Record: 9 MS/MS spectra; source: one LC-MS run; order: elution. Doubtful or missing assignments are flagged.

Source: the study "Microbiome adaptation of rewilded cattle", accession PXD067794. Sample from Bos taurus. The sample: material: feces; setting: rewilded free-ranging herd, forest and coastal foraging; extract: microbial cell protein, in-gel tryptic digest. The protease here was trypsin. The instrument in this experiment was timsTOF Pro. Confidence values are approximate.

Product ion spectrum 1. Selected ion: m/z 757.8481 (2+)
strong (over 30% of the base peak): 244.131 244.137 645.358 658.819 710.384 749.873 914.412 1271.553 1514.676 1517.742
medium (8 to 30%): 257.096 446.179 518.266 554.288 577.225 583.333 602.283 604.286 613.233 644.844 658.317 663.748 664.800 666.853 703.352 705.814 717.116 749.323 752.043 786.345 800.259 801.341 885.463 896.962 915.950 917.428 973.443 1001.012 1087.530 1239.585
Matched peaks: y2 +PQ 244.131, b7 801.341, b8 +I 914.412, b11 +EDL 1271.553, parent-NH3 2+ 749.323, parent 1514.676
Candidate peptides: {"TSEQPEEIEDLPQ": "fairly confident, 90%"}
Formula: C63H99N15O28
Mass error: +2.1 ppm
Taxon: Bos taurus
Neutral mass: 1513.682 Da
Order not shown by the fragments: T1-E7, E9-L11, P12-Q13

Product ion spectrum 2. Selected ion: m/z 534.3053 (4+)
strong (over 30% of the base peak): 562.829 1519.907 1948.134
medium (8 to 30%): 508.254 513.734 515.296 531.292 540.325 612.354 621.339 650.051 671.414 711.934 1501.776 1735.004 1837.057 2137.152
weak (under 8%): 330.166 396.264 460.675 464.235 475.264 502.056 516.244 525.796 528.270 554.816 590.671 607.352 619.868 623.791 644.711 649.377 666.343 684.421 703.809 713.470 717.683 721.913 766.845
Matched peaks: y10 2+ 562.829, y13 2+ +GKI 711.934, y14 +P 1519.907, y15 3+ +V 540.325, y17 3+ +TD 612.354, y18 +L 1948.134, y18 3+ 650.051, int. LTD 330.166, int. PGKIPN 607.352
Candidate peptides: {"GELTDVPGKIPNSTIPALRR": "fairly confident, 90%"}
Formula: C93H160N28O29
Mass error: +0.7 ppm
Taxon: Bos taurus
Neutral mass: 2133.192 Da
Order not shown by the fragments: G1-E2, T4-D5, G8-I10, P11-R20

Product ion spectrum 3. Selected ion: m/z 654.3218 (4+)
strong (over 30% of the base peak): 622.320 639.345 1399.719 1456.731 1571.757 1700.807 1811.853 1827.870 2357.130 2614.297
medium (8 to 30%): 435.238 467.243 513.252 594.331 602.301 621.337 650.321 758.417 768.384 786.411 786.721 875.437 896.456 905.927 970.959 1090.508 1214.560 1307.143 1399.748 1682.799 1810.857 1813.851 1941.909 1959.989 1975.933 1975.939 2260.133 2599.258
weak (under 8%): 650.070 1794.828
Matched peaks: y9 1090.508, y10 2+ +I 602.301, y12 +PV 1399.719, y12 3+ 467.243, y13 +G 1456.731, y14 +D 1571.757, y15 +E 1700.807, y17 +FQ 1975.933, b6 639.345, b7 +F 786.411, y15-H2O 1682.799, y16-H2O 1810.857, y16-NH3 1811.853, y16-H2O 2+ 905.927, b6-H2O 621.337, b6-NH3 622.320, b8-H2O 896.456, b9-H2O 2+ 513.252, a7 758.417, parent-NH3 4+ 650.070, parent-NH3 4+ 13C 650.321
Candidate peptides: {"QKPDGIFQEDGPVIHQEM(ox)IGGFR": "fairly confident, 90%"}
Formula: C115H176N32O36S
Mass error: -2.5 ppm
Neutral mass: 2613.258 Da
Order not shown by the fragments: Q1-I6, P12-V13, H15-R23

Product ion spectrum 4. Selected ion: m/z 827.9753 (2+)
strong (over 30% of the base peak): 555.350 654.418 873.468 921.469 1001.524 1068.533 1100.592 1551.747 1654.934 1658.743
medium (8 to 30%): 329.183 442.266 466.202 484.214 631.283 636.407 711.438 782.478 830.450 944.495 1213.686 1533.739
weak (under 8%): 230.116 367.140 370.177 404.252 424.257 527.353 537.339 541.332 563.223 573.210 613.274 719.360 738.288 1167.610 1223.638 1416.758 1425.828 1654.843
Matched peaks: y8 873.468, y9 +A 944.495, y10 +G 1001.524, y11 +V 1100.592, y12 +L 1213.686, y14 +VL 1425.828, b2 +TQ 230.116, b3 +V 329.183, b4 +L 442.266, b5 +L 555.350, b6 +V 654.418, b7 +G 711.438, b8 +A 782.478, b4-H2O 424.257, b5-H2O 537.339, b6-H2O 636.407, a5 527.353, parent 1654.934
Candidate peptides: {"TQVLLVGAPTQDVVSK": "fairly confident, 90%"}
Formula: C73H127N19O24
Mass error: +3.6 ppm
Taxon: Bos taurus
Neutral mass: 1653.936 Da
Order not shown by the fragments: T1-Q2, P9-K16

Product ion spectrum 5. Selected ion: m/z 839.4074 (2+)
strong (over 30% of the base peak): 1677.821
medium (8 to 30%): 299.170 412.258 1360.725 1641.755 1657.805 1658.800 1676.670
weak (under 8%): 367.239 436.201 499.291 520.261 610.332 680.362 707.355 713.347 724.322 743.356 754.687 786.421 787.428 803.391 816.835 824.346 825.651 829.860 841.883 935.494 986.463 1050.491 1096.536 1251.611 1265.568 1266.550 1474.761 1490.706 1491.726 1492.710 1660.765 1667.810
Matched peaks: y4 436.201, y7 +SAI 707.355, y10 +DVE 1050.491, y12 +SE 1266.550, b3 +ANL 299.170, b4 +I 412.258, b5 +S 499.291, b7 +ED 743.356, parent 1677.821
Candidate peptides: {"ANLISEDVESAISDSK": "confident, 99%"}
Formula: C69H116N18O30
Mass error: -6.1 ppm
Taxon: Bos taurus
Neutral mass: 1676.800 Da
Order not shown by the fragments: A1-L3, V8-E9, S10-I12, S13-K16

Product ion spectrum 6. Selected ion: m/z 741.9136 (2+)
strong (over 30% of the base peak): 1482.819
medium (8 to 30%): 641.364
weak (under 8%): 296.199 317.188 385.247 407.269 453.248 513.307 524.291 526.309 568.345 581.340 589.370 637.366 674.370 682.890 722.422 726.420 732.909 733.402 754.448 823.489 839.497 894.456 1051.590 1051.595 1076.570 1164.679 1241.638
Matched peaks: y3 +IFK 407.269, y6 +SID 722.422, y8 +GD 894.456, y11 +SLF 1241.638, b5 589.370, b10 1076.570, parent-H2O 2+ 732.909, parent-NH3 2+ 733.402, parent 1482.819
Candidate peptides: {"KLSLFGDSIDIFK": "fairly confident, 90%"}
Formula: C70H111N15O20
Mass error: -0.2 ppm
Taxon: Bos taurus
Neutral mass: 1481.813 Da
Order not shown by the fragments: K1-L2, S3-F5, G6-D7, S8-D10, I11-K13

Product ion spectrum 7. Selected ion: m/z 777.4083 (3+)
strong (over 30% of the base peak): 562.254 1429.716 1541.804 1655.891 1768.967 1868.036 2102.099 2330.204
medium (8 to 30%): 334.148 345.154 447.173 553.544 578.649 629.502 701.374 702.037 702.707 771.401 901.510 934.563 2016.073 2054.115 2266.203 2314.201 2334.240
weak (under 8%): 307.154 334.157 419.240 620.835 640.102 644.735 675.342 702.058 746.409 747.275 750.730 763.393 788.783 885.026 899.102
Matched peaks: y13 1429.716, y15 +LL 1655.891, y16 +I 1768.967, y17 +V 1868.036, y19 +SM(ox) 2102.099, y19 3+ 701.374, b5 562.254, b6 +I 675.342, b8 +LL 901.510, y14-NH3 2+ 763.393, b9-CH4SO 934.563, parent-H2O 3+ 771.401, parent 2330.204
Candidate peptides: {"DLSM(ox)VILLPDDIQDEATGLKK": "fairly confident, 90%"}
Formula: C101H172N24O36S
Mass error: -2.4 ppm
Taxon: Bos taurus
Neutral mass: 2329.203 Da
Order not shown by the fragments: D1-L2, S3-M4, P9-K21

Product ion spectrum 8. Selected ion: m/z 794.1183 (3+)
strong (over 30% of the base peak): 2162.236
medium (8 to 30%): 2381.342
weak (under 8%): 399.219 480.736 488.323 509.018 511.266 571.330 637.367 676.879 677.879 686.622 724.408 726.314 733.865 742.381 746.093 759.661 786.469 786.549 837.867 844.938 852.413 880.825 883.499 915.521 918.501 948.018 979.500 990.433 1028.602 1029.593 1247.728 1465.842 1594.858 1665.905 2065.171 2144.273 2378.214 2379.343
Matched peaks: y7 786.469, y8 +E 915.521, y9 +L 1028.602, y18 2065.171, y19 +P 2162.236, b12 2+ 676.879, b13 +L 1465.842, b14 +E 1594.858, b15 +A 1665.905, b13-H2O 2+ 724.408
Candidate peptides: {"FAPPLVIKEDEILEAVEIINK": "fairly confident, 90%"}
Formula: C111H182N24O33
Mass error: +1.2 ppm
Taxon: Bos taurus
Neutral mass: 2379.333 Da
Order not shown by the fragments: F1-A2, P4-I12, V16-K21

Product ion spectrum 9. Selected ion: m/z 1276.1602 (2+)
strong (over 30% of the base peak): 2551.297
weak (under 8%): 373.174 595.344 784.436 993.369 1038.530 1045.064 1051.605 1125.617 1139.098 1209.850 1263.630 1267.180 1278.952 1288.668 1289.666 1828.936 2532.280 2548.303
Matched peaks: y8 1038.530, y11 +PGA 1263.630, b11 1125.617, b12 +Y 1288.668, b6-H2O 595.344, parent 2551.297
Candidate peptides: {"EGTVLLADNVIYPGAPDFLEYVR": "tentative, 60%", "another sequence or form": "tentative, 40%"}
Neutral mass: 2550.306 Da